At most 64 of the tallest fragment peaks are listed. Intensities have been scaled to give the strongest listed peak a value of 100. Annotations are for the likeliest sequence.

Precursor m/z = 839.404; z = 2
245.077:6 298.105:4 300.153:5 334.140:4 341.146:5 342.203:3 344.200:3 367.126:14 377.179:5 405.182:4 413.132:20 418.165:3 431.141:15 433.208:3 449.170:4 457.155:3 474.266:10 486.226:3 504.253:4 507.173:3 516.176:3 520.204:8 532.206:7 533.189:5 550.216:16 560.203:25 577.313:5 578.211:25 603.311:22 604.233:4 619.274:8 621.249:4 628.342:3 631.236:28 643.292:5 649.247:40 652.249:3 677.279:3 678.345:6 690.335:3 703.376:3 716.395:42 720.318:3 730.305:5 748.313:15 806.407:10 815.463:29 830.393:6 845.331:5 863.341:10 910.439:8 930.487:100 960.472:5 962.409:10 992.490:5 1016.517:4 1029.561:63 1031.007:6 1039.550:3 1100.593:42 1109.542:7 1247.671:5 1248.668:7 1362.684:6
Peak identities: 474.266 (y(4)); 603.311 (y(5)); 716.395 (y(6)); 815.463 (y(7)); 930.487 (y(8)); 1029.561 (y(9)); 1100.593 (y(10)); 1247.671 (y(11)); 1362.684 (y(12)); 245.077 (b(2)); 431.141 (b(4)); 578.211 (b(5)); 649.247 (b(6)); 748.313 (b(7)); 863.341 (b(8)); 962.409 (b(9)); 298.105 (b(3)-18); 413.132 (b(4)-18); 560.203 (b(5)-18); 631.236 (b(6)-18); 730.305 (b(7)-18); 845.331 (b(8)-18); 550.216 (a(5)); 621.249 (a(6)); 720.318 (a(7)); 830.393 (precursor-18(2+)); 300.153 (DAI internal); 334.140 (ADF internal); 342.203 (VLE internal); 433.208 (DFAV internal); 449.170 (DADF internal); 1248.668 (y(11) 13C)
Sequences that fit: {"EDADFAVDVLEDAIR": "99%"}
Modified residues: none
Molecular formula: C72H112N18O28
Share of listed intensity explained: 78%
Residues the ladder does not order: E1-D2, D12-R15

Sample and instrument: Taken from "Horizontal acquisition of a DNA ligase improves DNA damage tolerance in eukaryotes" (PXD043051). The specimen is from Adineta vaga. The sample: material: whole animal soluble protein extract. The protease here was trypsin. The peptides were measured on timsTOF Pro.